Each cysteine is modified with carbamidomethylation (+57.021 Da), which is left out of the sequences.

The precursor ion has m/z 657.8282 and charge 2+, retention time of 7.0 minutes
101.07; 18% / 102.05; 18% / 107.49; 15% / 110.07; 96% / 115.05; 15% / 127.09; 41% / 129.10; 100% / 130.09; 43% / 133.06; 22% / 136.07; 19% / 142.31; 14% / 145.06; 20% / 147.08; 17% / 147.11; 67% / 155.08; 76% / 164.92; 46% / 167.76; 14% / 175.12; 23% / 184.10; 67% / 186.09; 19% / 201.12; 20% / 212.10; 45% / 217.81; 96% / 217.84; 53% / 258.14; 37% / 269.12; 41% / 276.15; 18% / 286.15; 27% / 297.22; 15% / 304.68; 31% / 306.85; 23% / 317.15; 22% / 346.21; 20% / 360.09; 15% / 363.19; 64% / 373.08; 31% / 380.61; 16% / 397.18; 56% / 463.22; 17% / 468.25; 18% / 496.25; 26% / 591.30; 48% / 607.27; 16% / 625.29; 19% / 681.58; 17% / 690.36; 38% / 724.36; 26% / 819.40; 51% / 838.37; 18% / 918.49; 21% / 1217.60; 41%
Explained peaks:
y1 147.11
y2 276.15
y3 363.19
y4 591.30
y5 690.36
y6 819.40
y11 1217.60
b2 155.08
b3 212.10
b4 269.12
b5 397.18
b6 496.25
b7 625.29
b8 724.36
y1-H2O 129.10
y1-NH3 130.09
y2-H2O 258.14
a2 127.09
a6 468.25
internal-GG 115.05
internal-GQ 186.09
imm(Q) 101.07
imm(E) 102.05
Candidate: PGGGQVEVK[+100.0160]SEK
Posterior probability: 90%
Modified residues: succinylation on K9
Protein: Microtubule-associated protein tau (Mapt, P10637)
Position in protein: 624-635
Taxon: Mus musculus
Precursor neutral mass: 1313.642 Da

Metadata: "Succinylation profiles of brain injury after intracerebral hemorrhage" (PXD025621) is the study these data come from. Sampled organism(s): Mus musculus. enzyme=trypsin. Acquisition details: instrument Q Exactive HF, fragmentation HCD.